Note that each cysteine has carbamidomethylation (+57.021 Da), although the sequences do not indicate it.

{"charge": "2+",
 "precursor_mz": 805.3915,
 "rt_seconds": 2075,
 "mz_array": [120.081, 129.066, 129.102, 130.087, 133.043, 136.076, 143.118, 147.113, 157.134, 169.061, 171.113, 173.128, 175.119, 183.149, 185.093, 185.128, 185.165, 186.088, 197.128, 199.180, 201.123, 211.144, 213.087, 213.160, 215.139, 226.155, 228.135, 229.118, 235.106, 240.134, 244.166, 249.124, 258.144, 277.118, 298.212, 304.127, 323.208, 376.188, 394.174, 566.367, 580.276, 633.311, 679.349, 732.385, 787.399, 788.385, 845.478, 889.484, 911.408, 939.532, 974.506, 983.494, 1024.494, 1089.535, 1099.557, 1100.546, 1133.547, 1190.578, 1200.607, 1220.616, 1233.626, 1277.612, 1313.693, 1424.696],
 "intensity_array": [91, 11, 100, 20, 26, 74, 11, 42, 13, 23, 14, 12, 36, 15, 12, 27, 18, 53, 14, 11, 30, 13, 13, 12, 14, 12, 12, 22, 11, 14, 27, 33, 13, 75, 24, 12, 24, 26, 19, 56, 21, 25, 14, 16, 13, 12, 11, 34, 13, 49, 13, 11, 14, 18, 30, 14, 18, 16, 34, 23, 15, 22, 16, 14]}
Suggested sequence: GQFSTDELVEEVEK [0.90]
Chemical formula: C69H108N16O28
Calculated monoisotopic mass: 1608.7519 Da
Precursor mass error: +10.3 ppm
Share of listed intensity explained: 30%
Bond coverage: 8 of 13
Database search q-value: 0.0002
Order not fixed by the main ion series: G1-Q2, E7-L8, E10-E13
Identified fragments:
y1 +K: 147.11
y5: 633.31
y6 +V: 732.39
y8 +EL: 974.51
y9 +D: 1089.54
y10 +T: 1190.58
y11 +S: 1277.61
y12 +F: 1424.70
b2 +GQ: 186.09
y1-H2O: 129.10
y1-NH3: 130.09
y2-H2O: 258.14
b2-NH3: 169.06
imm F: 120.08

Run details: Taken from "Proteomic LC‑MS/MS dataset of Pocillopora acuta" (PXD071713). Sample source (organism): Pocillopora acuta. Sample conditions: material: whole larvae (pool of 10); time: stage 4 settler. The sample was digested using trypsin. For these measurements the instrument was Q Exactive HF and fragmentation was done by HCD.